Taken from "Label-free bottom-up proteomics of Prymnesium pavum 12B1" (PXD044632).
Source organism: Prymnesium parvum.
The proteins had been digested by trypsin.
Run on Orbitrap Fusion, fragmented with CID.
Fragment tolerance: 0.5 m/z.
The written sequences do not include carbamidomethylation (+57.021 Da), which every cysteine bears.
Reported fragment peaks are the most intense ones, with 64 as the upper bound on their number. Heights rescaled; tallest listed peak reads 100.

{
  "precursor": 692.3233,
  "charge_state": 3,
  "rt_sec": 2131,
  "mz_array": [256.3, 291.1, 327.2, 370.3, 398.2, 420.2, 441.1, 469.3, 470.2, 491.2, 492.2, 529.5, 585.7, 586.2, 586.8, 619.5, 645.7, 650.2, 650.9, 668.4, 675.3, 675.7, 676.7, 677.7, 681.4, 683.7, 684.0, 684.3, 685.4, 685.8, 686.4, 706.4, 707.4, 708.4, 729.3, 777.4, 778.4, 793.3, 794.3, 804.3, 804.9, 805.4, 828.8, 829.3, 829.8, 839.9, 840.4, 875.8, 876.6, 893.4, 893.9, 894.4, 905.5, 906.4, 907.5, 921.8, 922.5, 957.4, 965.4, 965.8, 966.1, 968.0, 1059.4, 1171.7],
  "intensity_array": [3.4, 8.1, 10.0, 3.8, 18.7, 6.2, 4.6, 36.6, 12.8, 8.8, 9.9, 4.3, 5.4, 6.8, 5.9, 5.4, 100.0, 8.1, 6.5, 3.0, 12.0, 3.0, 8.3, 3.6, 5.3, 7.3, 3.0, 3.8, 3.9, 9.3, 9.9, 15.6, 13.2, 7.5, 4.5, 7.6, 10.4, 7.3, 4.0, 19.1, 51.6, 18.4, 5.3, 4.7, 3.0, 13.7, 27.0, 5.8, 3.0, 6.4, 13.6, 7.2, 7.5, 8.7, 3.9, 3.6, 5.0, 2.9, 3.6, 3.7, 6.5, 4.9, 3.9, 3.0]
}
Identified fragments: {"291.1": "y3", "420.2": "y4", "491.2": "y5", "706.4": "y7", "777.4": "y8", "905.5": "y9", "650.2": "b12^2", "685.4": "b13^2", "676.7": "b13-H2O^2 or b13-NH3^2", "686.4": "parent-H2O^3"}
Match: DRPAANSESELQASQAEGSK (99%)
Molecular formula: C82H135N27O36
Monoisotopic mass: 2073.9563 Da
Precursor mass error: -4.0 ppm
Cleavages seen: 6 of 19
Species: Prymnesium parvum
Stretches of unproven order: D1-L11, S14-Q15, G18-K20